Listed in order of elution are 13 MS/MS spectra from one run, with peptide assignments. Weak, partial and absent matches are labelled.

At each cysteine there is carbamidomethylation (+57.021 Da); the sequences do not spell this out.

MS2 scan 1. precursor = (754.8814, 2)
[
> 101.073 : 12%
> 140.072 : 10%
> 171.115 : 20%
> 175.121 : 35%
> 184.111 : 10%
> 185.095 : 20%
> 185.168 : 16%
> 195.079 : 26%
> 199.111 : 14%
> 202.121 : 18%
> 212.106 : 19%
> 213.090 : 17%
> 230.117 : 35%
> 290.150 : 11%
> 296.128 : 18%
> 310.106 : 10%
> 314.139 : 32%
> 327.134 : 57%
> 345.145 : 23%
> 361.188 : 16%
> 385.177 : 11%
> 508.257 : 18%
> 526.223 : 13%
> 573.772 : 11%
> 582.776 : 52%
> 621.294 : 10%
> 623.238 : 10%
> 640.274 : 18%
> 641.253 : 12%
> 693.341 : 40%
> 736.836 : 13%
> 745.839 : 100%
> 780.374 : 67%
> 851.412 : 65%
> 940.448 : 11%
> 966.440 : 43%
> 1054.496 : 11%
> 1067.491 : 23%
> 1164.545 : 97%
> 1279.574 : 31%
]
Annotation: y1 +R at 175.121, y5 at 621.294, y8 +GYV at 940.448, y9 +N at 1054.496, y10-H2O at 1164.545, y10-H2O 2+ at 582.776, y11-NH3 at 1279.574, y11-NH3 2+ at 640.274, a2 at 185.168
Best candidate: VINQNGYVSEETR (confidence 90%)
Chemical formula: C63H101N19O24 | Error: +14.3 ppm | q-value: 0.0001 | Measured neutral mass: 1507.748 Da

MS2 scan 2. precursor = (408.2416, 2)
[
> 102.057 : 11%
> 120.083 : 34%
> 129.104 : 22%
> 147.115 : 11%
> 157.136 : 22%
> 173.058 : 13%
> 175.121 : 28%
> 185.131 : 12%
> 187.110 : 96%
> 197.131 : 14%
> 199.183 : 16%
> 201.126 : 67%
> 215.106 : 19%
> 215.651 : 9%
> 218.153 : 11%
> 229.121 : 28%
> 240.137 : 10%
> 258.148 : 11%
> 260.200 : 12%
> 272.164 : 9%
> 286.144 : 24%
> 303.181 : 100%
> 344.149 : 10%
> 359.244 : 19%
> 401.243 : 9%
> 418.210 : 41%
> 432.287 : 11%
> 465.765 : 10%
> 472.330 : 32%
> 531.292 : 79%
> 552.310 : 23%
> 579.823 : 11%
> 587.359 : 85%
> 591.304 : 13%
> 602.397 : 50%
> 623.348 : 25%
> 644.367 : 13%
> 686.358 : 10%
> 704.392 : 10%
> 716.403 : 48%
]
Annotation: y1 +R at 175.121, y3 +AI at 359.244, y4 +I at 472.330, y5 +D at 587.359, y6 +E at 716.403, b2 +VE at 229.121, b3 +D at 344.149, b6-H2O at 623.348, a2 at 201.126, E immonium at 102.057
Best candidate: VEDIAIR (confidence 99%)
Chemical formula: C35H62N10O12 | Error: +16.9 ppm | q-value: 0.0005 | Measured neutral mass: 814.469 Da

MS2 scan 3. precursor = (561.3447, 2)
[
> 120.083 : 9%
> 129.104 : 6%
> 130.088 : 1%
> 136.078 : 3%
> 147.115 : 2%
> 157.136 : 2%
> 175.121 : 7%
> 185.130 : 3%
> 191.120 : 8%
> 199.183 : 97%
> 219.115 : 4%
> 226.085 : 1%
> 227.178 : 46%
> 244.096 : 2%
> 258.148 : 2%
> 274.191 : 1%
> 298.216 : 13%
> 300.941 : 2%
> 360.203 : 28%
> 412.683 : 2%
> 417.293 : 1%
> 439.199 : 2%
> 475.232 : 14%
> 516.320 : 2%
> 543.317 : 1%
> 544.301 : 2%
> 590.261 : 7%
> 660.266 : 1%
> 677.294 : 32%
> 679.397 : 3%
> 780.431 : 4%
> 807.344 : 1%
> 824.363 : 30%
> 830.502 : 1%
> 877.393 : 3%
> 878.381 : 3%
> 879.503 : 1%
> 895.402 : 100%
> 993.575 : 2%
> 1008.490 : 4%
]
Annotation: y1 +K at 147.115, y7 at 830.502, y8 +Y at 993.575, y1-NH3 at 130.088, y2-H2O at 258.148, Y immonium at 136.078
Best candidate: KYQLSLIEK (confidence 90%)
Chemical formula: C52H88N12O15 | Error: +22.8 ppm | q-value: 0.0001 | Measured neutral mass: 1120.675 Da

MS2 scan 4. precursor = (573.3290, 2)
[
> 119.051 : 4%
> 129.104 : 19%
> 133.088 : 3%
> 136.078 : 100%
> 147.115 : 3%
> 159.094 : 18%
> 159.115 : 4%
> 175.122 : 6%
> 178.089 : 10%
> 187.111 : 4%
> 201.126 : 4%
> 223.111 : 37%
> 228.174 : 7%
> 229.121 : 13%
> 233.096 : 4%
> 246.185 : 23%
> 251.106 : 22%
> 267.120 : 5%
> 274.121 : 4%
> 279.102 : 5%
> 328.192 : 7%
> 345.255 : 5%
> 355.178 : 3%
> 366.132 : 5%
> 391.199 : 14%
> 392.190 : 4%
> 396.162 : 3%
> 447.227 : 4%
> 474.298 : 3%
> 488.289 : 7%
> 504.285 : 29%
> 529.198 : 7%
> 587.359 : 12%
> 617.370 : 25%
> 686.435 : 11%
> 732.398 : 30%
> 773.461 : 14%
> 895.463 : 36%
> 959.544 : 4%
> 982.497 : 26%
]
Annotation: y1 +K at 147.115, y6 at 488.289, y7 +V at 587.359, y8 +V at 686.435, y9 +S at 773.461, y10 +W at 959.544, b2 +VS at 187.111, y1-H2O at 129.104, y2-NH3 at 201.126, b3-H2O at 355.178, a2 at 159.115, W immonium at 159.094
Best candidate: VSWSVVAAAGAK (confidence 90%)
Chemical formula: C52H84N14O15 | Error: +16.9 ppm | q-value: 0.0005 | Measured neutral mass: 1144.643 Da

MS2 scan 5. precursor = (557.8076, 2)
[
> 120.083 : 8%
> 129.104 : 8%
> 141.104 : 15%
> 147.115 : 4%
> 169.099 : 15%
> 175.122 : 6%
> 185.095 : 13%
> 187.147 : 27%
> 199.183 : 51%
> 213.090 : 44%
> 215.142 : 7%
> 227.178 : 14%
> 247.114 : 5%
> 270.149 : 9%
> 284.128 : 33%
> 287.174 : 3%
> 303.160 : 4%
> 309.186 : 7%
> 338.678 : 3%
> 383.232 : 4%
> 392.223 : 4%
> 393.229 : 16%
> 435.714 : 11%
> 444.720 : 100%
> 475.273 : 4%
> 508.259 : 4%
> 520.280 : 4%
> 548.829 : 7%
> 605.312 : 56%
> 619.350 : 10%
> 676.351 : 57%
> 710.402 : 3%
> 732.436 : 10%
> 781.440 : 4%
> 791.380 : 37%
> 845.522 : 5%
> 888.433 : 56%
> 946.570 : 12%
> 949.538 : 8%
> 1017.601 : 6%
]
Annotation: y1 +R at 175.122, y3 +FA at 393.229, y4 +D at 508.259, y5 +P at 605.312, y5 2+ at 303.160, y6 +A at 676.351, y6 2+ at 338.678, y7 +D at 791.380, y8 +P at 888.433, y8 2+ at 444.720, b2 +LL at 227.178, y8-H2O 2+ at 435.714, a2 at 199.183, int AP-CO at 141.104, int AP at 169.099, int PD-CO at 185.095, int PD at 213.090, int PDA at 284.128, F immonium at 120.083
Best candidate: LLPDAPDFAR (confidence 99%)
Chemical formula: C51H79N13O15 | Error: +16.8 ppm | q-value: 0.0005 | Measured neutral mass: 1113.601 Da

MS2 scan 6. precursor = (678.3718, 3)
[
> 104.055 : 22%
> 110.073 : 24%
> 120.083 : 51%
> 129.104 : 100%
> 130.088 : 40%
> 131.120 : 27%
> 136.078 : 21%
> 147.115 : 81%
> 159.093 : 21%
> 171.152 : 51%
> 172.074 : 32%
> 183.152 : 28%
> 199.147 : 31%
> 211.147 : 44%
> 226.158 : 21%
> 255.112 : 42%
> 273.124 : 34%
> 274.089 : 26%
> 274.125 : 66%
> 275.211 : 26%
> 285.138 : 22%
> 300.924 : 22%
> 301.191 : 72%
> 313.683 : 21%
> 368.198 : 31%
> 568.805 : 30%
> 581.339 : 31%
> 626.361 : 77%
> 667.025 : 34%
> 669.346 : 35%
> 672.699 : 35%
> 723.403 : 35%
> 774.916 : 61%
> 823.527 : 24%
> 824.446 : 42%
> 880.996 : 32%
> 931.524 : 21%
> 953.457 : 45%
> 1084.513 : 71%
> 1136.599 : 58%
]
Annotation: y1 +K at 147.115, y5 at 581.339, y10 at 1136.599, y10 2+ at 568.805, y13 2+ +HFK at 774.916, y14 2+ +V at 824.446, y15 2+ +I at 880.996, y16 2+ +T at 931.524, b2 +NG at 172.074, b3 +T at 273.124, y1-H2O at 129.104, y1-NH3 at 130.088, b3-H2O at 255.112, b4-H2O at 368.198, precursor-NH3 3+ at 672.699, int KP at 226.158, int HF at 285.138, H immonium at 110.073, F immonium at 120.083
Best candidate: NGTIVHFKPDETIFSTVK (confidence 90%)
Chemical formula: C93H145N23O28 | Error: +15.1 ppm | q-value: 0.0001 | Measured neutral mass: 2032.094 Da

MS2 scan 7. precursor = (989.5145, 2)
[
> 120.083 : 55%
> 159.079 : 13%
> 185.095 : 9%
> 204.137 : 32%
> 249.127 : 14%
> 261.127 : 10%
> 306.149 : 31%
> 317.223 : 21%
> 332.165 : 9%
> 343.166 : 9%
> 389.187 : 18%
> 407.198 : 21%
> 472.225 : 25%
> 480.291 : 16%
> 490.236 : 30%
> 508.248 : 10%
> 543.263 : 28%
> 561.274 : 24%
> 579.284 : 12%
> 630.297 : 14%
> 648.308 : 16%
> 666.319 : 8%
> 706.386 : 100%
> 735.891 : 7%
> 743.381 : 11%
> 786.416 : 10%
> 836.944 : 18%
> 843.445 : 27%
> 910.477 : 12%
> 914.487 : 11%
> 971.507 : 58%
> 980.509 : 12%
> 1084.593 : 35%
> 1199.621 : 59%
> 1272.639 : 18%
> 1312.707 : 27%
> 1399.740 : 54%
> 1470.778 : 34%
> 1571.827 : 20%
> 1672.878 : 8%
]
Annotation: y2 +GK at 204.137, y3 +L at 317.223, y4 +Y at 480.291, y6 +PE at 706.386, y7 +H at 843.445, y8 +A at 914.487, y9 +G at 971.507, y10 +L at 1084.593, y11 +D at 1199.621, y12 +I at 1312.707, y13 +S at 1399.740, y14 +A at 1470.778, y14 2+ at 735.891, y15 +T at 1571.827, y15 2+ at 786.416, y16 +T at 1672.878, y16 2+ at 836.944, y17 2+ +F at 910.477, b2 +SA at 159.079, b3 +F at 306.149, b4 +T at 407.198, b5 +T at 508.248, b6 +A at 579.284, b7 +S at 666.319, b13 at 1272.639, b4-H2O at 389.187, b5-H2O at 490.236, b6-H2O at 561.274, b7-H2O at 648.308, precursor-H2O 2+ at 980.509, int FT at 249.127, F immonium at 120.083
Best candidate: SAFTTASIDLGAHPEYLGK (confidence 99%)
Chemical formula: C89H136N22O29 | Error: +15.2 ppm | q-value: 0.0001 | Measured neutral mass: 1977.014 Da

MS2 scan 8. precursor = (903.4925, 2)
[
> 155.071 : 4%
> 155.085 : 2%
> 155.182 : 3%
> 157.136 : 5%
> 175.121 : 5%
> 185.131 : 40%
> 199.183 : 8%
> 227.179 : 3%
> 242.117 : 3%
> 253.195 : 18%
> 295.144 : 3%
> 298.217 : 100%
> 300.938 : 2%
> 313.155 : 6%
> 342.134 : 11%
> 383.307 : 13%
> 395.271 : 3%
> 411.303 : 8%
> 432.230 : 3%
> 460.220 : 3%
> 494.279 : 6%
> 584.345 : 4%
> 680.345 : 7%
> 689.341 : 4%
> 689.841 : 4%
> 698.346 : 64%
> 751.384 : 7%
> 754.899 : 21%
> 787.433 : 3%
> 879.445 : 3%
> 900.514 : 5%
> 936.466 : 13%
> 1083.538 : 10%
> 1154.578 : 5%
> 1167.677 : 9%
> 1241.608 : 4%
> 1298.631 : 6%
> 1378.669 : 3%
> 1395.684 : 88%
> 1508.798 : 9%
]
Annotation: y1 +R at 175.121, y4 +GYV at 494.279, y6 +GE at 680.345, y7 +A at 751.384, y8 +Q at 879.445, y9 +G at 936.466, y10 +F at 1083.538, y11 +A at 1154.578, y12 +S at 1241.608, y13 +G at 1298.631, y14 +P at 1395.684, y14 2+ at 698.346, b2 +LA at 185.131, b3 +I at 298.217, b4 +I at 411.303, y9-NH3 2+ at 460.220, y14-NH3 at 1378.669, y14-H2O 2+ at 689.341, a2 at 157.136, a4 at 383.307, int PG at 155.085, int II-CO at 199.183, int II at 227.179, int PGS at 242.117, int PGSA at 313.155, int AIIP at 395.271, y14-H2O 2+ isotope at 689.841
Best candidate: LAIIPGSAFGQAGEGYVR (confidence 99%)
Chemical formula: C82H128N22O24 | Error: +12.9 ppm | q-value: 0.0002 | Measured neutral mass: 1804.970 Da

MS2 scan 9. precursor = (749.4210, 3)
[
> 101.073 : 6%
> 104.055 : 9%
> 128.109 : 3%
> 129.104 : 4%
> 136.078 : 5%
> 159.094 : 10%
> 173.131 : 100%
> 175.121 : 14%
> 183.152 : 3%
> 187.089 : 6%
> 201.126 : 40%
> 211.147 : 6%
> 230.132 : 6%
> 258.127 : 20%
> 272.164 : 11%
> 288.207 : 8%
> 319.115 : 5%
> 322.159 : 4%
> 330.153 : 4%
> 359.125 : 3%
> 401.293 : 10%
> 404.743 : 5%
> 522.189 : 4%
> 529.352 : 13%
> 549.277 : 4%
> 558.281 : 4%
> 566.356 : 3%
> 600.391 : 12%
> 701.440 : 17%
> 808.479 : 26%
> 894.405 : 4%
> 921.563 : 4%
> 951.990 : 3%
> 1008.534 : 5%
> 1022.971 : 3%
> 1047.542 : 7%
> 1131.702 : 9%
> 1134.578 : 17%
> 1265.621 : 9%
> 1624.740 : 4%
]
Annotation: y7 at 808.479, y7 2+ at 404.743, y8 +I at 921.563, y10 +PL at 1131.702, y10 2+ at 566.356, b3 +TPM at 330.153, y1-H2O at 129.104, M immonium at 104.055
Best candidate: TPMISLAEGNTPLIPLHNLSK (confidence 60%); or something unlisted (confidence 40%)
Measured neutral mass: 2245.241 Da

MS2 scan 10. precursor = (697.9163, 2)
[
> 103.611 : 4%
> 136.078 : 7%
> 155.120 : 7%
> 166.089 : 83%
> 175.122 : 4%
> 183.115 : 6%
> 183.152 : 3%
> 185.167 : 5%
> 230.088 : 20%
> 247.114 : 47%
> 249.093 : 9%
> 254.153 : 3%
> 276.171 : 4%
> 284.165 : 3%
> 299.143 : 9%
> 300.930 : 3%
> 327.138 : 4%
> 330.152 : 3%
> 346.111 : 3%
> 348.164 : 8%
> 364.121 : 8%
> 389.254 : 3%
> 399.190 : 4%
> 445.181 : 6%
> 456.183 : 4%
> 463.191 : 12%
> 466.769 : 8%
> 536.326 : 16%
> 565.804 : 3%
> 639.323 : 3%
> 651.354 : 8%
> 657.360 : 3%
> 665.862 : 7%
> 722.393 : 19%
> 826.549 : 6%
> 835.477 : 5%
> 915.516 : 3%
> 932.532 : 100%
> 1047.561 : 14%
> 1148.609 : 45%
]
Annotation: y8 at 826.549, b2 +YY at 327.138, b3 +E at 456.183, a2 at 299.143, Y immonium at 136.078
Best candidate: YYELPVIVVATK (confidence 90%)
Chemical formula: C68H107N13O18 | Error: +23.2 ppm | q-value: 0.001 | Measured neutral mass: 1393.818 Da

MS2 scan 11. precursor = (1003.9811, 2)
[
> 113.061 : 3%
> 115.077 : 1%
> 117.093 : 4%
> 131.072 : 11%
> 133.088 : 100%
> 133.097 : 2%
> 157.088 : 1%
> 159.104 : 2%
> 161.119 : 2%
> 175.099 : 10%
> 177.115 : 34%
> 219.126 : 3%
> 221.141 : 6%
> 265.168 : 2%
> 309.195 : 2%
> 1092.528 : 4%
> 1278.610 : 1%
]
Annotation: y9 at 1092.528, y10 +W at 1278.610
Best candidate: GGGSIEDLWPFNEEMVAR (confidence 60%); or something unlisted (confidence 40%)
Measured neutral mass: 2005.948 Da

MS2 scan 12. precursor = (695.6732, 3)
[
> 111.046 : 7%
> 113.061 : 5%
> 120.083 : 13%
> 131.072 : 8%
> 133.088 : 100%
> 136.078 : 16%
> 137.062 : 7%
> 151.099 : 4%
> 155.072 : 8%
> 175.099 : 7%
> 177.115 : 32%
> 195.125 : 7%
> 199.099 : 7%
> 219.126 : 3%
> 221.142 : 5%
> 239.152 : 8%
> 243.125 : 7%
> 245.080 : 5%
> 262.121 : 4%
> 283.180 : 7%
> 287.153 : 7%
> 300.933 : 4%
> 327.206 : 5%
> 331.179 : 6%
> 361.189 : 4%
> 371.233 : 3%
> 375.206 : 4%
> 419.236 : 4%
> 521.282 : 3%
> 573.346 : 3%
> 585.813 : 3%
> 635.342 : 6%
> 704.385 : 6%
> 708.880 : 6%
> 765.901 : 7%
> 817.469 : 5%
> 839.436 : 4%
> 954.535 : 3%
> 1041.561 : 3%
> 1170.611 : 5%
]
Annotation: y3 +GER at 361.189, y5 +LV at 573.346, y6 +M at 704.385, y7 +L at 817.469, y8 +H at 954.535, y9 +S at 1041.561, y9 2+ at 521.282, y10 +E at 1170.611, y10 2+ at 585.813, y11 2+ +V at 635.342, y12 2+ +F at 708.880, y13 2+ +N at 765.901, y14 2+ +F at 839.436, b2 +ED at 245.080, F immonium at 120.083, Y immonium at 136.078
Best candidate: EDYFNFVESHLMLVGER (confidence 99%)
Chemical formula: C94H137N23O29S | Error: +14.6 ppm | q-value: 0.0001 | Measured neutral mass: 2083.998 Da

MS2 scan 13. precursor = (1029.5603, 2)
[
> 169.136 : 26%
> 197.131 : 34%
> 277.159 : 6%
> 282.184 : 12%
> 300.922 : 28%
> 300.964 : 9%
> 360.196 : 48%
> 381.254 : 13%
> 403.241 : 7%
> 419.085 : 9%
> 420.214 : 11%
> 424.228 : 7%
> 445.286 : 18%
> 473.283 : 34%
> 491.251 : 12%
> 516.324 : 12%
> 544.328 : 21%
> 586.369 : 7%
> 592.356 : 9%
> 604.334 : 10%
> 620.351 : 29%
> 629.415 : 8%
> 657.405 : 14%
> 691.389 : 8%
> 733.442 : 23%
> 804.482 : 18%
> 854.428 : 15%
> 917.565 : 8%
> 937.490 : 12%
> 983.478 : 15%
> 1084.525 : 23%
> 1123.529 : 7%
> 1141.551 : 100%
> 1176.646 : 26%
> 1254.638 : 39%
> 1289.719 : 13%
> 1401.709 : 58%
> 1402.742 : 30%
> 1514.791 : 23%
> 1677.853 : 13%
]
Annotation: y4 at 420.214, y5 +A at 491.251, y6 +L at 604.334, y8 +SY at 854.428, y9 +E at 983.478, y10 +T at 1084.525, y11 +G at 1141.551, y12 +L at 1254.638, y13 +F at 1401.709, y14 +L at 1514.791, y15 +Y at 1677.853, y17 2+ +PV at 937.490, b3 +LAP at 282.184, b4 +V at 381.254, b6 +YL at 657.405, b7 +F at 804.482, b8 +L at 917.565, y11-H2O at 1123.529, int PV-CO at 169.136, int PV at 197.131, int YL at 277.159, int PVY at 360.196, int YLF at 424.228, int PVYL at 473.283, int PVYLF at 620.351
Best candidate: LAPVYLFLGTESYLADSAK (confidence 99%)
Chemical formula: C97H148N20O29 | Error: +16.5 ppm | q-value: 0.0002 | Measured neutral mass: 2057.106 Da

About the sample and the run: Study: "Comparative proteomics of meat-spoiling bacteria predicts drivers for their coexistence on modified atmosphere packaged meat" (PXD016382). Conditions of this sample: material: bacterial cells; medium: meat simulation medium; time: exponential growth phase. Protease: trypsin. Instrument: Q Exactive HF-X; fragmentation: HCD.